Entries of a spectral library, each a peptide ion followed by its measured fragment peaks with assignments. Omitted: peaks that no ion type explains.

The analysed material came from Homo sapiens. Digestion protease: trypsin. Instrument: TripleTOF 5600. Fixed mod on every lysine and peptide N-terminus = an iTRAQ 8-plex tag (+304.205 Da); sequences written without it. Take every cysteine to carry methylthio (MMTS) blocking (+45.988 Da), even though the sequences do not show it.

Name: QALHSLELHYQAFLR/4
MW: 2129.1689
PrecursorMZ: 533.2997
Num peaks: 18
110.0731 100 imm(H)
111.0780 11 imm(H) isotope
136.0777 14 imm(Y)
175.1205 9 y1
225.0962 11 int(HS)
305.2119 23 cleaved tag
405.2751 9 a1
421.2463 10 b5^2
433.2681 34 b1
504.3069 28 b2
542.3076 11 b7^2
617.3932 8 b3
634.3549 14 y5
680.3687 4 y11-NH3^2
754.4498 3 b4
797.4348 16 y6
1047.5765 3 y8
1176.5996 2 y9
Reliability: secure